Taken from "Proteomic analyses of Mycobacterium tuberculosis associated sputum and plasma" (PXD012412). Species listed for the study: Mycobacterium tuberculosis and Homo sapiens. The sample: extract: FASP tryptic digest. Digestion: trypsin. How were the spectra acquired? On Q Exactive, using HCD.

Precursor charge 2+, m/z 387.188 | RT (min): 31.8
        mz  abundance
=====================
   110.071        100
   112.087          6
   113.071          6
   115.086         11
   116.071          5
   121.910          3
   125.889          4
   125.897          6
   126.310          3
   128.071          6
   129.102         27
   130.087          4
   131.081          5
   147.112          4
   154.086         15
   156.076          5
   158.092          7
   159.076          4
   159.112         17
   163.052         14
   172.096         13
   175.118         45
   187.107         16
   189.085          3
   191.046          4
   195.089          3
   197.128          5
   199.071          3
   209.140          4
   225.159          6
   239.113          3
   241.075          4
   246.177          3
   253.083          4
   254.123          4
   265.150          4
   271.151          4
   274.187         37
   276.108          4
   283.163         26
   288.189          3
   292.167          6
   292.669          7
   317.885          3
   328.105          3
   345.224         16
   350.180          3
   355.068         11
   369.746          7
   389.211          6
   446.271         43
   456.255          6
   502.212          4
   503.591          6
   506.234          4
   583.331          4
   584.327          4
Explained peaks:
m/z 175.118: y1 +R
m/z 345.224: y3 +GL
m/z 446.271: y4 +T
m/z 583.331: y5 +H
m/z 292.167: y5++
m/z 191.046: b2 +SC
m/z 328.105: b3 +H
m/z 158.092: y1-NH3
m/z 283.163: y5-H2O++
m/z 163.052: a2
m/z 131.081: internal TG-CO
m/z 159.076: internal TG
m/z 239.113: internal HT
m/z 241.075: internal CH
m/z 110.071: imm(H)
m/z 112.087: imm(R-NH3)
Ranking:
1) SCHTGLR (0.85)
2) another sequence or form (0.15)
Modified residues: none
Share of listed intensity explained: 50%
Bonds covered: 4 of 6
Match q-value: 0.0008
From protein: Lactotransferrin (LTF, P02788)
Location: 133-139
Residues the ladder does not order: S1-C2, G5-L6